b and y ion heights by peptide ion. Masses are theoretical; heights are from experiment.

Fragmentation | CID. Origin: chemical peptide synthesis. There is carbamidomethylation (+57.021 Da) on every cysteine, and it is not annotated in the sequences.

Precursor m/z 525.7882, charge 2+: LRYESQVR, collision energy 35
```
    mz = 175.119, I = 21, assignment = y(1)
    mz = 245.143, I = 1, assignment = y(4) 2+
    mz = 270.192, I = 15, assignment = b(2)
    mz = 274.187, I = 3, assignment = y(2)
    mz = 309.664, I = 1, assignment = y(5) 2+
    mz = 325.169, I = 3, assignment = b(5) 2+
    mz = 389.198, I = 2, assignment = b(6) 2+
    mz = 391.196, I = 2, assignment = y(6) 2+
    mz = 402.246, I = 5, assignment = y(3)
    mz = 433.256, I = 4, assignment = b(3)
    mz = 438.732, I = 2, assignment = b(7) 2+
    mz = 469.246, I = 12, assignment = y(7) 2+
    mz = 489.278, I = 62, assignment = y(4)
    mz = 562.298, I = 38, assignment = b(4)
    mz = 618.321, I = 19, assignment = y(5)
    mz = 649.330, I = 6, assignment = b(5)
    mz = 777.389, I = 38, assignment = b(6)
    mz = 781.384, I = 100, assignment = y(6)
    mz = 876.457, I = 44, assignment = b(7)
    mz = 937.485, I = 1, assignment = y(7)
```

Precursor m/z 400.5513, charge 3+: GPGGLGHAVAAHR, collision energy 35
```
    mz = 155.081, I = 5, assignment = b(2)
    mz = 175.119, I = 1, assignment = y(1)
    mz = 192.111, I = 1, assignment = y(3) 2+
    mz = 212.103, I = 2, assignment = b(3)
    mz = 227.630, I = 1, assignment = y(4) 2+
    mz = 269.124, I = 2, assignment = b(4)
    mz = 277.164, I = 1, assignment = y(5) 2+
    mz = 288.648, I = 1, assignment = b(7) 2+
    mz = 312.178, I = 3, assignment = y(2)
    mz = 312.682, I = 3, assignment = y(6) 2+
    mz = 324.167, I = 2, assignment = b(8) 2+
    mz = 373.701, I = 3, assignment = b(9) 2+
    mz = 381.212, I = 1, assignment = y(7) 2+
    mz = 383.215, I = 5, assignment = y(3)
    mz = 409.723, I = 7, assignment = y(8) 2+
    mz = 439.230, I = 1, assignment = b(6)
    mz = 444.738, I = 1, assignment = b(11) 2+
    mz = 454.252, I = 9, assignment = y(4)
    mz = 466.265, I = 6, assignment = y(9) 2+
    mz = 494.775, I = 11, assignment = y(10) 2+
    mz = 513.267, I = 1, assignment = b(12) 2+
    mz = 523.286, I = 100, assignment = y(11) 2+
    mz = 553.320, I = 3, assignment = y(5)
    mz = 571.812, I = 1, assignment = y(12) 2+
    mz = 576.289, I = 1, assignment = b(7)
    mz = 624.358, I = 2, assignment = y(6)
    mz = 647.326, I = 1, assignment = b(8)
    mz = 746.394, I = 1, assignment = b(9)
    mz = 761.417, I = 1, assignment = y(7)
    mz = 817.432, I = 1, assignment = b(10)
    mz = 818.438, I = 1, assignment = y(8)
    mz = 888.469, I = 1, assignment = b(11)
```

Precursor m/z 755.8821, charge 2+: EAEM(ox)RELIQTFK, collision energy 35
```
    mz = 294.181, I = 23, assignment = y(2)
    mz = 330.130, I = 1, assignment = b(3)
    mz = 375.231, I = 1, assignment = y(6) 2+
    mz = 381.658, I = 1, assignment = b(6) 2+
    mz = 395.229, I = 41, assignment = y(3)
    mz = 438.200, I = 2, assignment = b(7) 2+
    mz = 477.165, I = 1, assignment = b(4)
    mz = 494.742, I = 4, assignment = b(8) 2+
    mz = 517.803, I = 1, assignment = y(8) 2+
    mz = 523.287, I = 32, assignment = y(4)
    mz = 558.771, I = 5, assignment = b(9) 2+
    mz = 591.321, I = 100, assignment = y(9) 2+
    mz = 609.295, I = 19, assignment = b(10) 2+
    mz = 633.266, I = 7, assignment = b(5)
    mz = 636.372, I = 24, assignment = y(5)
    mz = 655.842, I = 13, assignment = y(10) 2+
    mz = 682.829, I = 14, assignment = b(11) 2+
    mz = 691.361, I = 73, assignment = y(11) 2+
    mz = 749.456, I = 11, assignment = y(6)
    mz = 762.309, I = 5, assignment = b(6)
    mz = 875.393, I = 25, assignment = b(7)
    mz = 878.498, I = 11, assignment = y(7)
    mz = 988.477, I = 69, assignment = b(8)
    mz = 1034.599, I = 8, assignment = y(8)
    mz = 1116.535, I = 44, assignment = b(9)
    mz = 1181.635, I = 5, assignment = y(9)
    mz = 1217.583, I = 27, assignment = b(10)
    mz = 1310.677, I = 1, assignment = y(10)
    mz = 1364.651, I = 27, assignment = b(11)
    mz = 1381.714, I = 1, assignment = y(11)
```

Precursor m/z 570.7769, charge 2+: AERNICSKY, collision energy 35
```
    mz = 182.081, I = 4, assignment = y(1)
    mz = 201.087, I = 1, assignment = b(2)
    mz = 236.119, I = 1, assignment = b(4) 2+
    mz = 279.123, I = 1, assignment = y(4) 2+
    mz = 310.176, I = 12, assignment = y(2)
    mz = 357.188, I = 7, assignment = b(3)
    mz = 372.677, I = 1, assignment = b(6) 2+
    mz = 397.208, I = 14, assignment = y(3)
    mz = 416.193, I = 2, assignment = b(7) 2+
    mz = 470.737, I = 49, assignment = y(7) 2+
    mz = 471.231, I = 49, assignment = b(4)
    mz = 480.240, I = 21, assignment = b(8) 2+
    mz = 535.258, I = 3, assignment = y(8) 2+
    mz = 557.239, I = 17, assignment = y(4)
    mz = 584.315, I = 49, assignment = b(5)
    mz = 670.323, I = 3, assignment = y(5)
    mz = 744.346, I = 94, assignment = b(6)
    mz = 784.366, I = 4, assignment = y(6)
    mz = 831.378, I = 100, assignment = b(7)
    mz = 940.467, I = 2, assignment = y(7)
    mz = 959.473, I = 18, assignment = b(8)
    mz = 1069.510, I = 1, assignment = y(8)
```

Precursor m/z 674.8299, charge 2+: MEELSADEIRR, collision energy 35
```
    mz = 261.090, I = 27, assignment = b(2)
    mz = 331.220, I = 3, assignment = y(2)
    mz = 344.690, I = 3, assignment = y(5) 2+
    mz = 380.209, I = 5, assignment = y(6) 2+
    mz = 390.133, I = 40, assignment = b(3)
    mz = 423.725, I = 12, assignment = y(7) 2+
    mz = 444.304, I = 26, assignment = y(3)
    mz = 480.267, I = 72, assignment = y(8) 2+
    mz = 503.217, I = 14, assignment = b(4)
    mz = 544.788, I = 100, assignment = y(9) 2+
    mz = 573.347, I = 99, assignment = y(4)
    mz = 590.249, I = 6, assignment = b(5)
    mz = 609.310, I = 11, assignment = y(10) 2+
    mz = 661.286, I = 5, assignment = b(6)
    mz = 688.374, I = 7, assignment = y(5)
    mz = 759.411, I = 11, assignment = y(6)
    mz = 776.313, I = 21, assignment = b(7)
    mz = 846.443, I = 11, assignment = y(7)
    mz = 905.356, I = 3, assignment = b(8)
    mz = 959.527, I = 4, assignment = y(8)
    mz = 1018.440, I = 1, assignment = b(9)
    mz = 1088.569, I = 3, assignment = y(9)
    mz = 1174.541, I = 39, assignment = b(10)
    mz = 1217.612, I = 1, assignment = y(10)
```

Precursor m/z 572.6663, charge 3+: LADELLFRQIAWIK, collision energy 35
```
    mz = 185.128, I = 5, assignment = b(2)
    mz = 259.160, I = 1, assignment = y(4) 2+
    mz = 260.197, I = 1, assignment = y(2)
    mz = 300.155, I = 2, assignment = b(3)
    mz = 315.702, I = 1, assignment = y(5) 2+
    mz = 379.732, I = 1, assignment = y(6) 2+
    mz = 429.198, I = 2, assignment = b(4)
    mz = 446.276, I = 1, assignment = y(3)
    mz = 457.782, I = 4, assignment = y(7) 2+
    mz = 479.771, I = 3, assignment = b(8) 2+
    mz = 517.313, I = 5, assignment = y(4)
    mz = 531.316, I = 12, assignment = y(8) 2+
    mz = 542.282, I = 3, assignment = b(5)
    mz = 543.801, I = 4, assignment = b(9) 2+
    mz = 587.858, I = 10, assignment = y(9) 2+
    mz = 600.343, I = 1, assignment = b(10) 2+
    mz = 630.397, I = 2, assignment = y(5)
    mz = 635.861, I = 1, assignment = b(11) 2+
    mz = 644.400, I = 8, assignment = y(10) 2+
    mz = 655.366, I = 2, assignment = b(6)
    mz = 708.922, I = 8, assignment = y(11) 2+
    mz = 758.456, I = 7, assignment = y(6)
    mz = 766.435, I = 100, assignment = y(12) 2+
    mz = 785.443, I = 1, assignment = b(13) 2+
    mz = 801.954, I = 29, assignment = y(13) 2+
    mz = 802.435, I = 29, assignment = b(7)
    mz = 914.557, I = 1, assignment = y(7)
    mz = 958.536, I = 1, assignment = b(8)
    mz = 1061.625, I = 1, assignment = y(8)
    mz = 1086.594, I = 1, assignment = b(9)
    mz = 1199.678, I = 1, assignment = b(10)
    mz = 1270.715, I = 1, assignment = b(11)
    mz = 1456.795, I = 1, assignment = b(12)
```

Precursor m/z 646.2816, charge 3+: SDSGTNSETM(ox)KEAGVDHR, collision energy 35
```
    mz = 203.066, I = 7, assignment = b(2)
    mz = 214.106, I = 1, assignment = y(3) 2+
    mz = 263.640, I = 1, assignment = y(4) 2+
    mz = 290.098, I = 4, assignment = b(3)
    mz = 292.151, I = 3, assignment = y(5) 2+
    mz = 312.178, I = 52, assignment = y(2)
    mz = 327.670, I = 5, assignment = y(6) 2+
    mz = 347.120, I = 1, assignment = b(4)
    mz = 392.191, I = 1, assignment = y(7) 2+
    mz = 427.205, I = 10, assignment = y(3)
    mz = 448.167, I = 3, assignment = b(5)
    mz = 456.238, I = 4, assignment = y(8) 2+
    mz = 526.273, I = 9, assignment = y(4)
    mz = 529.756, I = 2, assignment = y(9) 2+
    mz = 562.210, I = 3, assignment = b(6)
    mz = 580.280, I = 15, assignment = y(10) 2+
    mz = 583.295, I = 45, assignment = y(5)
    mz = 649.242, I = 1, assignment = b(7)
    mz = 654.332, I = 16, assignment = y(6)
    mz = 677.775, I = 13, assignment = b(13) 2+
    mz = 688.317, I = 28, assignment = y(12) 2+
    mz = 706.286, I = 3, assignment = b(14) 2+
    mz = 745.339, I = 42, assignment = y(13) 2+
    mz = 755.820, I = 4, assignment = b(15) 2+
    mz = 778.285, I = 3, assignment = b(8)
    mz = 783.374, I = 6, assignment = y(7)
    mz = 795.862, I = 27, assignment = y(14) 2+
    mz = 813.333, I = 16, assignment = b(16) 2+
    mz = 824.373, I = 65, assignment = y(15) 2+
    mz = 867.889, I = 100, assignment = y(16) 2+
    mz = 879.333, I = 1, assignment = b(9)
    mz = 881.863, I = 3, assignment = b(17) 2+
    mz = 911.469, I = 1, assignment = y(8)
    mz = 925.403, I = 5, assignment = y(17) 2+
    mz = 1026.368, I = 2, assignment = b(10)
    mz = 1154.463, I = 1, assignment = b(11)
    mz = 1159.552, I = 1, assignment = y(10)
    mz = 1283.506, I = 3, assignment = b(12)
    mz = 1354.543, I = 1, assignment = b(13)
    mz = 1375.627, I = 1, assignment = y(12)
    mz = 1411.564, I = 1, assignment = b(14)
```

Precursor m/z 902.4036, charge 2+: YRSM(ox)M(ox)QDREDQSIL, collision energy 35
```
    mz = 320.172, I = 2, assignment = b(2)
    mz = 407.204, I = 1, assignment = b(3)
    mz = 460.277, I = 4, assignment = y(4)
    mz = 550.734, I = 3, assignment = b(8) 2+
    mz = 554.239, I = 1, assignment = b(4)
    mz = 615.255, I = 5, assignment = b(9) 2+
    mz = 625.788, I = 3, assignment = y(10) 2+
    mz = 672.769, I = 100, assignment = b(10) 2+
    mz = 699.305, I = 1, assignment = y(11) 2+
    mz = 701.275, I = 1, assignment = b(5)
    mz = 704.346, I = 3, assignment = y(6)
    mz = 736.798, I = 6, assignment = b(11) 2+
    mz = 780.314, I = 4, assignment = b(12) 2+
    mz = 829.333, I = 12, assignment = b(6)
    mz = 836.856, I = 19, assignment = b(13) 2+
    mz = 860.447, I = 56, assignment = y(7)
    mz = 944.360, I = 29, assignment = b(7)
    mz = 975.474, I = 1, assignment = y(8)
    mz = 1100.461, I = 1, assignment = b(8)
    mz = 1103.533, I = 2, assignment = y(9)
    mz = 1250.568, I = 1, assignment = y(10)
    mz = 1344.531, I = 2, assignment = b(10)
    mz = 1397.604, I = 1, assignment = y(11)
    mz = 1472.589, I = 1, assignment = b(11)
    mz = 1484.636, I = 2, assignment = y(12)
```

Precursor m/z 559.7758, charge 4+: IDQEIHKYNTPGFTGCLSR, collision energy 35
```
    mz = 175.119, I = 4, assignment = y(1)
    mz = 188.121, I = 4, assignment = y(3) 2+
    mz = 229.118, I = 10, assignment = b(2)
    mz = 262.151, I = 28, assignment = y(2)
    mz = 268.136, I = 16, assignment = y(4) 2+
    mz = 296.647, I = 20, assignment = y(5) 2+
    mz = 347.171, I = 38, assignment = y(6) 2+
    mz = 357.177, I = 3, assignment = b(3)
    mz = 375.235, I = 83, assignment = y(3)
    mz = 381.193, I = 1, assignment = b(9) 3+
    mz = 414.875, I = 3, assignment = b(10) 3+
    mz = 420.705, I = 4, assignment = y(7) 2+
    mz = 432.732, I = 5, assignment = b(7) 2+
    mz = 447.226, I = 15, assignment = b(11) 3+
    mz = 449.216, I = 1, assignment = y(8) 2+
    mz = 466.233, I = 6, assignment = b(12) 3+
    mz = 486.219, I = 7, assignment = b(4)
    mz = 500.914, I = 2, assignment = y(13) 3+
    mz = 514.264, I = 10, assignment = b(8) 2+
    mz = 515.256, I = 31, assignment = b(13) 3+
    mz = 535.266, I = 71, assignment = y(4)
    mz = 546.600, I = 16, assignment = y(14) 3+
    mz = 548.939, I = 100, assignment = b(14) 3+
    mz = 567.946, I = 40, assignment = b(15) 3+
    mz = 571.285, I = 1, assignment = b(9) 2+
    mz = 592.287, I = 63, assignment = y(5)
    mz = 599.304, I = 2, assignment = b(5)
    mz = 605.288, I = 1, assignment = y(11) 2+
    mz = 621.809, I = 38, assignment = b(10) 2+
    mz = 627.309, I = 3, assignment = y(16) 3+
    mz = 658.984, I = 30, assignment = b(17) 3+
    mz = 670.336, I = 7, assignment = b(11) 2+
    mz = 686.819, I = 3, assignment = y(12) 2+
    mz = 687.995, I = 11, assignment = b(18) 3+
    mz = 693.335, I = 23, assignment = y(6)
    mz = 698.846, I = 15, assignment = b(12) 2+
    mz = 708.337, I = 6, assignment = y(18) 3+
    mz = 736.362, I = 8, assignment = b(6)
    mz = 772.381, I = 68, assignment = b(13) 2+
    mz = 819.396, I = 1, assignment = y(14) 2+
    mz = 822.904, I = 42, assignment = b(14) 2+
    mz = 840.403, I = 1, assignment = y(7)
    mz = 851.415, I = 19, assignment = b(15) 2+
    mz = 864.457, I = 1, assignment = b(7)
    mz = 897.425, I = 1, assignment = y(8)
    mz = 931.431, I = 17, assignment = b(16) 2+
    mz = 940.460, I = 1, assignment = y(16) 2+
    mz = 987.973, I = 1, assignment = b(17) 2+
    mz = 1004.489, I = 1, assignment = y(17) 2+
    mz = 1141.564, I = 1, assignment = b(9)
```

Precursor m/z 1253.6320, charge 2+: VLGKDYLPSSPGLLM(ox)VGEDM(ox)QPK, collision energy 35
```
    mz = 372.224, I = 1, assignment = y(3)
    mz = 398.276, I = 1, assignment = b(4)
    mz = 513.303, I = 8, assignment = b(5)
    mz = 519.260, I = 12, assignment = y(4)
    mz = 579.314, I = 1, assignment = b(11) 2+
    mz = 634.286, I = 6, assignment = y(5)
    mz = 664.366, I = 1, assignment = b(13) 2+
    mz = 675.326, I = 1, assignment = y(12) 2+
    mz = 676.366, I = 10, assignment = b(6)
    mz = 720.909, I = 1, assignment = b(14) 2+
    mz = 723.852, I = 1, assignment = y(13) 2+
    mz = 763.329, I = 2, assignment = y(6)
    mz = 767.368, I = 1, assignment = y(14) 2+
    mz = 789.451, I = 76, assignment = b(7)
    mz = 794.426, I = 1, assignment = b(15) 2+
    mz = 820.351, I = 11, assignment = y(7)
    mz = 859.410, I = 4, assignment = y(16) 2+
    mz = 872.471, I = 1, assignment = b(17) 2+
    mz = 886.503, I = 3, assignment = b(8)
    mz = 919.419, I = 8, assignment = y(8)
    mz = 936.992, I = 1, assignment = b(18) 2+
    mz = 973.535, I = 7, assignment = b(9)
    mz = 994.506, I = 1, assignment = b(19) 2+
    mz = 997.484, I = 1, assignment = y(18) 2+
    mz = 1060.567, I = 33, assignment = b(10)
    mz = 1066.454, I = 9, assignment = y(9)
    mz = 1132.053, I = 3, assignment = b(21) 2+
    mz = 1147.556, I = 11, assignment = y(21) 2+
    mz = 1157.620, I = 3, assignment = b(11)
    mz = 1179.538, I = 9, assignment = y(10)
    mz = 1180.579, I = 7, assignment = b(22) 2+
    mz = 1204.098, I = 10, assignment = y(22) 2+
    mz = 1214.642, I = 2, assignment = b(12)
    mz = 1292.622, I = 2, assignment = y(11)
    mz = 1327.726, I = 5, assignment = b(13)
    mz = 1349.644, I = 2, assignment = y(12)
    mz = 1440.810, I = 8, assignment = b(14)
    mz = 1446.697, I = 41, assignment = y(13)
    mz = 1533.729, I = 10, assignment = y(14)
    mz = 1587.845, I = 5, assignment = b(15)
    mz = 1620.761, I = 3, assignment = y(15)
    mz = 1686.913, I = 7, assignment = b(16)
    mz = 1717.813, I = 100, assignment = y(16)
    mz = 1743.935, I = 1, assignment = b(17)
    mz = 1830.898, I = 8, assignment = y(17)
    mz = 1872.978, I = 4, assignment = b(18)
    mz = 1988.005, I = 10, assignment = b(19)
    mz = 1993.961, I = 5, assignment = y(18)
```